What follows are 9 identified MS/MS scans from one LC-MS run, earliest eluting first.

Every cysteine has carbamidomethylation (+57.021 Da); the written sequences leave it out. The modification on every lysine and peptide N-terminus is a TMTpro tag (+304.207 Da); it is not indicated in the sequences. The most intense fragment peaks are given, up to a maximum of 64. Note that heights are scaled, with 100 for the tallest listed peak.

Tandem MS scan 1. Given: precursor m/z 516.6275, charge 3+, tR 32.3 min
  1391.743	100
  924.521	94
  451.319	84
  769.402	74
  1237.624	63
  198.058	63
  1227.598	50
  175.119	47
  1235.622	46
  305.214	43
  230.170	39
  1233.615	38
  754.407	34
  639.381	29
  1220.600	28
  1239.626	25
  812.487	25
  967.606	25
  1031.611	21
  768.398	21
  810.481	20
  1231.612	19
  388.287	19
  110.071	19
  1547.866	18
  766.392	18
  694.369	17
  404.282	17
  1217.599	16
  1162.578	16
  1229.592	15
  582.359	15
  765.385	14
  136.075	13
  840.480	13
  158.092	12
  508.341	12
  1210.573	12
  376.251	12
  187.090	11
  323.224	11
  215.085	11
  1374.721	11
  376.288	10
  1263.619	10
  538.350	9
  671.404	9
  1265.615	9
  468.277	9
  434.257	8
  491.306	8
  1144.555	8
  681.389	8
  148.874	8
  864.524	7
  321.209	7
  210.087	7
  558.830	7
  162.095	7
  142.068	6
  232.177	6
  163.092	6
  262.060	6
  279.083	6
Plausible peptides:
* YSEKQER [fairly confident, 90%]
Mods: only the fixed ones | Calculated mass: 1546.8601 Da | Bonds covered: 4 of 6 | Protein: Calponin-2 (Cnn2, Q08093)
Assigned peaks: y1 (175.119); y4 (864.524); b1 (468.277); b4^2 (558.830); y1-NH3 (158.092); prec (1547.866); immonium Y (136.075); whole tag (305.214)

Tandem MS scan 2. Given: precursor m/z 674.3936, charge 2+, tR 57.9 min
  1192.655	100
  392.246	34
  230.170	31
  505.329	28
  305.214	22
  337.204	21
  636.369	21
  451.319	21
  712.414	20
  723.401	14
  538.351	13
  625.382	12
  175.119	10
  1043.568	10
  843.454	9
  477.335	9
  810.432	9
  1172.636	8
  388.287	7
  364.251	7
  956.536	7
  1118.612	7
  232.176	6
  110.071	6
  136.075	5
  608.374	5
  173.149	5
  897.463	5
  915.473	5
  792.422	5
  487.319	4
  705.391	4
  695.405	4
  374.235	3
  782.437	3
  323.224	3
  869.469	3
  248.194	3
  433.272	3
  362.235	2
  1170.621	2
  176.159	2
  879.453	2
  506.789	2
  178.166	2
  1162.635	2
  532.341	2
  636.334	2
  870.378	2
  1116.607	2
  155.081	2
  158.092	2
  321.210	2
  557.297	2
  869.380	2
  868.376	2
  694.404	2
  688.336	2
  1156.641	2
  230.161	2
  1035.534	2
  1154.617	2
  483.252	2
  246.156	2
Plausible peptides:
* SLMSSSK [confident, 99%]
Mods: only the fixed ones | Calculated mass: 1346.7725 Da | Bonds covered: 6 of 6 | Protein: Proteasome adapter and scaffold protein ECM29 (Ecpas, Q6PDI5)
Assigned peaks: y1 (451.319); y2 (538.351); y3 (625.382); y4 (712.414); y5 (843.454); y6 (956.536); b1 (392.246); b2 (505.329); b3 (636.369); b4 (723.401); b5 (810.432); b6 (897.463); y4-H2O (694.404); b2-H2O (487.319); b4-H2O (705.391); b5-H2O (792.422); b6-H2O (879.453); a1 (364.251); a2 (477.335); a3 (608.374); a4 (695.405); a5 (782.437); a6 (869.469); whole tag (305.214)

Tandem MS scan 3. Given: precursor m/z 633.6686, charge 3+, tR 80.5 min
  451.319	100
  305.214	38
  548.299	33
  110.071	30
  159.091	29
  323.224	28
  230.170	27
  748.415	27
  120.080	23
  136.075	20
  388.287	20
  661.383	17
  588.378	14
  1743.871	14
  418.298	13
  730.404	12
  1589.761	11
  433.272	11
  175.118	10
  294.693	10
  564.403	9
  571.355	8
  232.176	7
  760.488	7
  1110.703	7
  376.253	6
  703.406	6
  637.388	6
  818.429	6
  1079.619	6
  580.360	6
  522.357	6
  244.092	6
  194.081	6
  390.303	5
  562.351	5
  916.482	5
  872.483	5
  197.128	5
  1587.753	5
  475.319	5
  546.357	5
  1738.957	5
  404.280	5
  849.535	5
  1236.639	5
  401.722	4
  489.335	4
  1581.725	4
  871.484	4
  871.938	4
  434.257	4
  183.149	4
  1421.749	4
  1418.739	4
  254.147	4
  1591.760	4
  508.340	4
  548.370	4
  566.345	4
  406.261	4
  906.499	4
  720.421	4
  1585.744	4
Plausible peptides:
* QDISWFDDHK [confident, 99%]
Mods: only the fixed ones | Calculated mass: 1897.9820 Da | Bonds covered: 8 of 9 | Protein: ATP-dependent translocase ABCB1 (Abcb1b, P06795)
Assigned peaks: y1 (451.319); y2 (588.378); y2^2 (294.693); y3 (703.406); y4 (818.429); b1 (433.272); b2 (548.299); b3 (661.383); b4 (748.415); y2-NH3 (571.355); b4-H2O (730.404); b5-H2O (916.482); a4 (720.421); immonium H (110.071); immonium F (120.080); immonium W (159.091); whole tag (305.214)

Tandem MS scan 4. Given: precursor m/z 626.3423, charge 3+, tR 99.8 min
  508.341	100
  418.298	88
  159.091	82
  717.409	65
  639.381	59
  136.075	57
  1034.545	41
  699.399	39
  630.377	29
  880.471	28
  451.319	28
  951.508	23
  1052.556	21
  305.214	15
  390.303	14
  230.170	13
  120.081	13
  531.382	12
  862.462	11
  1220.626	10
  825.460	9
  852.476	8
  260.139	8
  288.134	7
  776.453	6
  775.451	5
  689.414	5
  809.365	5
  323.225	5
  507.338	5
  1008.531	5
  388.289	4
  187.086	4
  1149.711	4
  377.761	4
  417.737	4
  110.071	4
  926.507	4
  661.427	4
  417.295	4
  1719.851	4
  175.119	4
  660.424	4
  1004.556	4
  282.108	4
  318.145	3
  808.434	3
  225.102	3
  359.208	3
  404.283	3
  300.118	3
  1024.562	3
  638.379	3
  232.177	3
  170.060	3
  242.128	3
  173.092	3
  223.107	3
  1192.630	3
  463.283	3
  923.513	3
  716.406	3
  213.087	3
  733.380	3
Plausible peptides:
* LPDSYATWMGK [confident, 99%]
Mods: only the fixed ones | Calculated mass: 1876.0050 Da | Bonds covered: 9 of 10 | Protein: Xaa-Pro dipeptidase (Pepd, Q11136)
Assigned peaks: y1 (451.319); y2 (508.341); y3 (639.381); y4 (825.460); y5 (926.507); b1 (418.298); b3 (630.377); b4 (717.409); b5 (880.471); b6 (951.508); b7 (1052.556); y4-NH3 (808.434); b4-H2O (699.399); b5-H2O (862.462); b7-H2O (1034.545); b8-H2O (1220.626); a1 (390.303); a4 (689.414); a5 (852.476); a6 (923.513); a7 (1024.562); internal AT (173.092); internal PD (213.087); internal TW-CO (260.139); internal PDS-H2O (282.108); internal TW (288.134); internal PDS (300.118); immonium Y (136.075); immonium W (159.091); whole tag (305.214)

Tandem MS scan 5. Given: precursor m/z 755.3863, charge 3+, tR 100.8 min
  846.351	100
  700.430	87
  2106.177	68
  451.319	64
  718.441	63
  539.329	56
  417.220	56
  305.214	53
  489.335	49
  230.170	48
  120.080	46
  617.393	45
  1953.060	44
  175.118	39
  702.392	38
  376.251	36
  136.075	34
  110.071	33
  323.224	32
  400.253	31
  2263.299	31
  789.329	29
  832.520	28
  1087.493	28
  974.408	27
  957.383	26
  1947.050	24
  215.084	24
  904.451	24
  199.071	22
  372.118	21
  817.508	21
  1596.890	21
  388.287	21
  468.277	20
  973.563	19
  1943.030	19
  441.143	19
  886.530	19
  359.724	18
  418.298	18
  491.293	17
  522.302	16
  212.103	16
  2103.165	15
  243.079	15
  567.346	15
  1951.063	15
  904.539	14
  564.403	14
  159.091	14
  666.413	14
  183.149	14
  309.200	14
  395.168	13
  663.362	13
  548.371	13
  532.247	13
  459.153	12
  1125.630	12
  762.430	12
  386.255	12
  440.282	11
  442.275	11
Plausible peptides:
* AIQTVSCLLQGPCDAGNR [confident, 99%]
Mods: only the fixed ones | Calculated mass: 2263.1374 Da | Bonds covered: 13 of 17 | Protein: Protein unc-45 homolog A (Unc45a, Q99KD5)
Assigned peaks: y1 (175.118); y4 (417.220); y5 (532.247); y7 (789.329); y7^2 (395.168); y8 (846.351); y9 (974.408); y10 (1087.493); b1 (376.251); b2 (489.335); b3 (617.393); b4 (718.441); b5 (817.508); b6 (904.539); y9-NH3 (957.383); b4-H2O (700.430); b6-H2O (886.530); whole tag (305.214)

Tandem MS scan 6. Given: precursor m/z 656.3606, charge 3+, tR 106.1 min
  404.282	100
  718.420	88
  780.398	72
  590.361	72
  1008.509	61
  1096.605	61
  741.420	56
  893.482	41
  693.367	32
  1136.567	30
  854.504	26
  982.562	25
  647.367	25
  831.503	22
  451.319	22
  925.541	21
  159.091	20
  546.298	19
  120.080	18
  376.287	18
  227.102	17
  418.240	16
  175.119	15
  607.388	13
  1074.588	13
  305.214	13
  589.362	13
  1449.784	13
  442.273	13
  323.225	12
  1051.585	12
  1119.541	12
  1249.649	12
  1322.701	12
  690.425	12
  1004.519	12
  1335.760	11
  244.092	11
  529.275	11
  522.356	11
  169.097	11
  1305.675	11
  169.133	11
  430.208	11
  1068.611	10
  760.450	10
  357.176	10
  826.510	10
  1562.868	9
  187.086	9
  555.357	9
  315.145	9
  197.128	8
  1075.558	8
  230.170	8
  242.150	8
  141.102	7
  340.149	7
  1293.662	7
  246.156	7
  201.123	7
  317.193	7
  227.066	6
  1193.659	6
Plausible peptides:
* VWQLQDLSFQTAAR [confident, 99%]
Mods: only the fixed ones | Calculated mass: 1966.0597 Da | Bonds covered: 13 of 13 | Protein: UDP-glucose:glycoprotein glucosyltransferase 1 (Uggt1, Q6P5E4)
Assigned peaks: y1 (175.119); y2 (246.156); y3 (317.193); y4 (418.240); y5 (546.298); y6 (693.367); y7 (780.398); y8 (893.482); y9 (1008.509); y10 (1136.567); y11 (1249.649); b1 (404.282); b2 (590.361); b3 (718.420); b4 (831.503); b6 (1074.588); y5-NH3 (529.275); y10-NH3 (1119.541); a1 (376.287); a3 (690.425); internal LS (201.123); internal QL (242.150); internal QD (244.092); internal WQ (315.145); internal LQD (357.176); immonium F (120.080); immonium W (159.091); whole tag (305.214)

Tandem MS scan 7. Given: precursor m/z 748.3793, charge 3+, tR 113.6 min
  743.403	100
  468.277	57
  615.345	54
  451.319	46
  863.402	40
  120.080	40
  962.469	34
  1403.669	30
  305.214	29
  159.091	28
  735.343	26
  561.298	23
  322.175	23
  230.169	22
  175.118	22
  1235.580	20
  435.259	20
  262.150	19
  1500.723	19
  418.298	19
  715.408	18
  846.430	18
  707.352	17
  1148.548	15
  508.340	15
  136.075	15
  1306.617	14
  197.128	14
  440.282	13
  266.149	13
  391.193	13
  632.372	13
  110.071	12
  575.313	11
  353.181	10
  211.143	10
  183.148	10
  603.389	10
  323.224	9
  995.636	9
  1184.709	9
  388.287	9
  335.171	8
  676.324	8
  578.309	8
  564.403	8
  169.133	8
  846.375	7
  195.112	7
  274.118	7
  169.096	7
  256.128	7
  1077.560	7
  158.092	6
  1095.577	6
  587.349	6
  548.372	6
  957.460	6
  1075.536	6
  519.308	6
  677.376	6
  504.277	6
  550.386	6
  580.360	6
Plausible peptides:
* YFQPPASWVQCALESR [confident, 99%]
Mods: only the fixed ones | Calculated mass: 2242.1166 Da | Bonds covered: 15 of 15 | Protein: 60S ribosomal export protein NMD3 (Nmd3, Q99L48)
Assigned peaks: y1 (175.118); y2 (262.150); y3 (391.193); y4 (504.277); y5 (575.313); y6 (735.343); y7 (863.402); y8 (962.469); y9 (1148.548); y10 (1235.580); y11 (1306.617); y12 (1403.669); y13 (1500.723); b1 (468.277); b2 (615.345); b3 (743.403); b7 (1095.577); y1-NH3 (158.092); y7-NH3 (846.375); b7-H2O (1077.560); a1 (440.282); a2 (587.349); a3 (715.408); internal PA (169.096); internal PP (195.112); internal PAS (256.128); internal PPA (266.149); internal SW (274.118); internal PPAS (353.181); immonium F (120.080); immonium Y (136.075); immonium W (159.091); whole tag (305.214)

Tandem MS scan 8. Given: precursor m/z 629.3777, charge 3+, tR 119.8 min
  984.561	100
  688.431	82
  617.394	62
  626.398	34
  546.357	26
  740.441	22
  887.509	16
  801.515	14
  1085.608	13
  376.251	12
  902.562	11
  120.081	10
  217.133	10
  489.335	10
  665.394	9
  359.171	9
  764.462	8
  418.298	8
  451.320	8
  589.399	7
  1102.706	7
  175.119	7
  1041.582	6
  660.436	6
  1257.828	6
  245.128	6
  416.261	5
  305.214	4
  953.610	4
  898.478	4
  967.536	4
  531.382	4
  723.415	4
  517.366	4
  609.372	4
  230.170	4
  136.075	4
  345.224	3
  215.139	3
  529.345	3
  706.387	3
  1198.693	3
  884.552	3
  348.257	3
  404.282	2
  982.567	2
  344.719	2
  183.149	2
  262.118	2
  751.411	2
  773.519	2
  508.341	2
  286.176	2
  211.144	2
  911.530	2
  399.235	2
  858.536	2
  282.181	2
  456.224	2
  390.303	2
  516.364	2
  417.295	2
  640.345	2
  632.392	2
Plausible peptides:
* ALGAALTPFNPLAGLR [confident, 99%]
Mods: only the fixed ones | Calculated mass: 1885.1110 Da | Bonds covered: 14 of 15 | Protein: 1-acylglycerol-3-phosphate O-acyltransferase ABHD5 (Abhd5, Q9DBL9)
Assigned peaks: y1 (175.119); y3 (345.224); y4 (416.261); y5 (529.345); y6 (626.398); y7 (740.441); y8 (887.509); y9 (984.561); y10 (1085.608); y11 (1198.693); b1 (376.251); b2 (489.335); b3 (546.357); b4 (617.394); b5 (688.431); b6 (801.515); b7 (902.562); y4-NH3 (399.235); y6-NH3 (609.372); y7-NH3 (723.415); y9-NH3 (967.536); b7-H2O (884.552); a1 (348.257); a4 (589.399); a5 (660.436); a6 (773.519); internal PL-CO (183.149); internal PL (211.144); internal LT (215.139); internal PF-CO (217.133); internal PF (245.128); internal FN (262.118); internal PLA (282.181); internal ALT (286.176); internal PFN (359.171); internal PFNP (456.224); internal PFNPLA (640.345); immonium F (120.081); whole tag (305.214)

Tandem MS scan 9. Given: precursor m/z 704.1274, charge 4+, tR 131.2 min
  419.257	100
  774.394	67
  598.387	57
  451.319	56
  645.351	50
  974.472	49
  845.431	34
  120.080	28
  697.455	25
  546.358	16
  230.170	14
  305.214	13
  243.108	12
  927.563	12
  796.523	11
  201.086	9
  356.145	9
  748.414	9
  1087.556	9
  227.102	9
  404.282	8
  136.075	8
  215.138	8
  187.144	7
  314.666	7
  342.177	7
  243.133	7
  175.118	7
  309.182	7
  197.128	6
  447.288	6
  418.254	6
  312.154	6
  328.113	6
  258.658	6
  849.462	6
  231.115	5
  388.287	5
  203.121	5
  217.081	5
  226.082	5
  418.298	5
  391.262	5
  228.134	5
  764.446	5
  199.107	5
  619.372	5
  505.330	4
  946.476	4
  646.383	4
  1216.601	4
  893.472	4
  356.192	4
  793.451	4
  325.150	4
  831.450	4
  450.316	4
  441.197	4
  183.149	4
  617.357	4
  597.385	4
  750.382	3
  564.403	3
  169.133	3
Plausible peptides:
* NPEEAELEDTLNQVMVVFK [confident, 99%]
Mods: only the fixed ones | Calculated mass: 2812.4814 Da | Bonds covered: 12 of 18 | Protein: Cullin-1 (Cul1, Q9WTX6)
Assigned peaks: y1 (451.319); y2 (598.387); y3 (697.455); y4 (796.523); y5 (927.563); b1 (419.257); b3 (645.351); b4 (774.394); b5 (845.431); b6 (974.472); b7 (1087.556); b8 (1216.601); a1 (391.262); a3 (617.357); a6 (946.476); internal TL-CO (187.144); internal TL-H2O (197.128); internal PE-CO (199.107); internal EA (201.086); internal VM-CO (203.121); internal TL (215.138); internal DT (217.081); internal PE (227.102); internal LN (228.134); internal VM (231.115); internal NQ (243.108); internal EL (243.133); internal NQV (342.177); internal PEE (356.145); internal LNQ (356.192); immonium F (120.080); whole tag (305.214)

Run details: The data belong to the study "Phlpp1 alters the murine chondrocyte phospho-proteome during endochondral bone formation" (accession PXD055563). Taxon: Mus musculus. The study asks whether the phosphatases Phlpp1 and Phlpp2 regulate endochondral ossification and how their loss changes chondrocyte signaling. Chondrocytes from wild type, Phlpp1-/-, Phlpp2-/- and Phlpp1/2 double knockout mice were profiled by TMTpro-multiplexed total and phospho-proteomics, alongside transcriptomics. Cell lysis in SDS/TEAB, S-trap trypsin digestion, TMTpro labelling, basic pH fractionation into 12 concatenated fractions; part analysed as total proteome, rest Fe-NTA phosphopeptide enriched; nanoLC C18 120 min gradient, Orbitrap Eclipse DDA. Recorded for this sample: material: chondrocytes; extract: total protein (unenriched); fraction: 03. Enzyme: trypsin.